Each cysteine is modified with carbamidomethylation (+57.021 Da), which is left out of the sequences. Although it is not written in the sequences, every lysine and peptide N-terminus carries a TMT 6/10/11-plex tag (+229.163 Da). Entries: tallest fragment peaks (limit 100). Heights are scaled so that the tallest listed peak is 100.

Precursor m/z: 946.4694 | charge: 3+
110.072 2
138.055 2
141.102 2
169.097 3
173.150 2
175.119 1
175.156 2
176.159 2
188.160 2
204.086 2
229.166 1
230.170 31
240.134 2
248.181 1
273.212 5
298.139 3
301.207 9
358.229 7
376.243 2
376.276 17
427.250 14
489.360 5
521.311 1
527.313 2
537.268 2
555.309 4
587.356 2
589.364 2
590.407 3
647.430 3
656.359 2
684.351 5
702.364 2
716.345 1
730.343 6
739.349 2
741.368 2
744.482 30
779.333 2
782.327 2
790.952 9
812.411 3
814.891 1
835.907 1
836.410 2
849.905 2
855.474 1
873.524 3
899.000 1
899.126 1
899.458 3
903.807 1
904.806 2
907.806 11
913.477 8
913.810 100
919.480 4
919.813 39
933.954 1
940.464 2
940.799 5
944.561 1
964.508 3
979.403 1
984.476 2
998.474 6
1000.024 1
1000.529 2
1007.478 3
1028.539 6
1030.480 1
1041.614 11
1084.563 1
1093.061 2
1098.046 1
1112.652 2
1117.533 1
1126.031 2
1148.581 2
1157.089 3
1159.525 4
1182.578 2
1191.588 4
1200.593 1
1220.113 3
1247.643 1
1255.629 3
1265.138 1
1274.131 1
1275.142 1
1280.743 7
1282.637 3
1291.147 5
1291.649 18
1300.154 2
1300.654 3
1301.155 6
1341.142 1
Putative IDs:
- AGS(+79.97)QEGASMEGSRPAAPAEPGTLK: 0.99
Elemental formula: C110[13C]8H196N31[15N]2O43PS | Calculated mass: 2836.3832 Da | Error: +1.1 ppm | Intensity explained: 67% | Bond coverage: 19 of 23 | Protein: HID1 domain containing (Hid1, D4A0C3) | Protein positions: 591-614 | Species: Rattus norvegicus | Neutral mass: 2836.386 Da | Order not shown by the fragments: S8-M9, G11-R13, P14-A15
Fragment annotation: 913.810 (precursor-98(3+)), 230.170 (intact tag), 744.482 (y5), 376.276 (y1), 427.250 (b3-98), 1041.614 (y8), 790.952 (y14(2+)), 301.207 (b1), 1280.743 (y11), 358.229 (b2), 1028.539 (y19(2+)), 730.343 (b13-98(2+)), 998.474 (b19-98(2+)), 489.360 (y2), 273.212 (a1), 684.351 (b5-98), 940.799 (precursor-17(3+)), 555.309 (b4-98), 1159.525 (b10-98), 873.524 (y6), 169.097 (internal PA), 298.139 (internal PAE), 1220.113 (y23-98(2+)), 812.411 (b7-98), 1157.089 (y21(2+)), 590.407 (y3), 964.508 (y17(2+)), 647.430 (y4), 782.327 (b5), 849.905 (b16-98(2+)), 1112.652 (y9), 940.464 (precursor-18(3+)), 1093.061 (y20(2+)), 1182.578 (b23-98(2+)), 240.134 (internal PAA), 1000.529 (y18(2+) 13C), 741.368 (b6-98), 1148.581 (y21-17(2+)), 537.268 (internal PAAPAE), 779.333 (b13(2+)), 1126.031 (b22-98(2+)), 141.102 (internal PA-28), 944.561 (y7), 1030.480 (b9-98), 521.311 (y8(2+)), 1000.024 (y18(2+)), 979.403 (b8-18), 933.954 (b18-98(2+)), 855.474 (y15(2+))

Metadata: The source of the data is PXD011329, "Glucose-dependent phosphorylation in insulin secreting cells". Species of origin: Rattus norvegicus. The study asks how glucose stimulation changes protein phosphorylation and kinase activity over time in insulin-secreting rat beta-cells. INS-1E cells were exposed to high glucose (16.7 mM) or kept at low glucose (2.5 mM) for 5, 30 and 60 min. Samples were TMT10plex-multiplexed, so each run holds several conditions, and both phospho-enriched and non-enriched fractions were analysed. The sample: strain: INS-1E; material: cell lysate; medium: Krebs-Ringer bicarbonate HEPES buffer; extract: TiO2 phosphopeptide-enriched; multiplexed conditions: high glucose 16.7 mM and low glucose 2.5 mM at 5, 30 and 60 min. Proteolysis was carried out with trypsin. The spectra were recorded on LTQ Orbitrap Elite.